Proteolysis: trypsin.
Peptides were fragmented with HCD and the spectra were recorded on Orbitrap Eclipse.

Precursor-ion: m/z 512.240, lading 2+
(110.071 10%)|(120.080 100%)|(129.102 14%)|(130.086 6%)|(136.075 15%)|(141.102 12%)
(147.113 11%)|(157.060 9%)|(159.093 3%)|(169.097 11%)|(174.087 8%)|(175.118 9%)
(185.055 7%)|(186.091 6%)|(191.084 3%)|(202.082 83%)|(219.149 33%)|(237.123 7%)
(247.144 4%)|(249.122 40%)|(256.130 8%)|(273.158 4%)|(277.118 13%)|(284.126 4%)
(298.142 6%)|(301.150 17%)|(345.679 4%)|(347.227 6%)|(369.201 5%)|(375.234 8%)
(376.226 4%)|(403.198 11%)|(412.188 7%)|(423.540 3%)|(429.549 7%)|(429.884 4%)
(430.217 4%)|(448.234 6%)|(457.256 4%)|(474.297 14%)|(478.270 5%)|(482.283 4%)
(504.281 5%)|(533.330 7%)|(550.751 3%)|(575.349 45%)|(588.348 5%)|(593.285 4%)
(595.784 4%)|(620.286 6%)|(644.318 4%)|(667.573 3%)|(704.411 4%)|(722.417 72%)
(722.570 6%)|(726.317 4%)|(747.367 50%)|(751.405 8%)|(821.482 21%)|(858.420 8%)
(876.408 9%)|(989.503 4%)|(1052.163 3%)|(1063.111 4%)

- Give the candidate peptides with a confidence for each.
  FEGPDMSLK
Confidence in the match: 0.99
Competing matches: none close

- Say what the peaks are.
  immonium F 120.080 | y1-H2O 129.102 | y1-NH3 130.086 | y1 147.113 | a2 249.122 | b2 277.118 | int. EGP 284.126 | y6++ 345.679 | y3 347.227 | y4 478.270 | y5 593.285 | y7 747.367 | y8 876.408
Likely interfering peptide: SNVFTVVTR, 2+, precursor 511.78. Ions: y1 175.118 | b2 202.082 | b3 301.150 | y3 375.234 | y5 575.349 | y6 722.417 | y7 821.482